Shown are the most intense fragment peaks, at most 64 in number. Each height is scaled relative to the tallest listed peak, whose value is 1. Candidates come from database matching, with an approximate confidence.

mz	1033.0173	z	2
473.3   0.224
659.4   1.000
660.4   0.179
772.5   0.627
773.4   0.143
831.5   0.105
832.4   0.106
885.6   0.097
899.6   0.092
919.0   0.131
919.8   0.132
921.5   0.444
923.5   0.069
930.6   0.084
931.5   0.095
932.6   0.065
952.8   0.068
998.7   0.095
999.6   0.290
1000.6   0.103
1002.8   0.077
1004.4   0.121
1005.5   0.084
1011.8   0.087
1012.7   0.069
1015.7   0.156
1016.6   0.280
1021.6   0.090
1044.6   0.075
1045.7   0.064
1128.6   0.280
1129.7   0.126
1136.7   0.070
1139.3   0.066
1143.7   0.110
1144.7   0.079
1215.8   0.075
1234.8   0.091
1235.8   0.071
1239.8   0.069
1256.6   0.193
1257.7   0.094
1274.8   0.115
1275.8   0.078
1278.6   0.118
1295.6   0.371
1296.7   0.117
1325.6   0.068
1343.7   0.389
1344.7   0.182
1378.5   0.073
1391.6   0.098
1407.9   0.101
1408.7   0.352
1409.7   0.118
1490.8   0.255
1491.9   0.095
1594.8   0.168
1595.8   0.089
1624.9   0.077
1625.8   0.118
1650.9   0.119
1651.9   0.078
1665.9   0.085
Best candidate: DLDSQTMMVLVN[Deamidated]YIFFK
ID confidence: likely
Other candidates: -
Measured neutral mass: 2064.020 Da
Matched peaks:
832.4	y6+
919.0	y15++
931.5	y7+
932.6	y7+ iso1
1004.4	b9-NH3+
1005.5	b9-NH3+ iso1
1021.6	b9+
1044.6	y8+
1143.7	y9+
1144.7	y9+ iso1
1215.8	b11-H2O+
1274.8	y10+
1275.8	y10+ iso1
1624.9	b14+

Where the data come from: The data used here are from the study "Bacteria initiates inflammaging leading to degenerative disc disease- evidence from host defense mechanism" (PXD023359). The analysed material came from Homo sapiens. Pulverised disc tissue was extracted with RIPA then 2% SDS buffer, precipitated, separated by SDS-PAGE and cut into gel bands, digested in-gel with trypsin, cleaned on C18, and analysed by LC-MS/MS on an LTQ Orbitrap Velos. Recorded for this sample: clinical group: herniated disc. The protease used was trypsin. Tandem mass spectra were obtained on LTQ Orbitrap Velos by means of CID fragmentation. Fragment masses are of low resolution, good to about 0.5 m/z.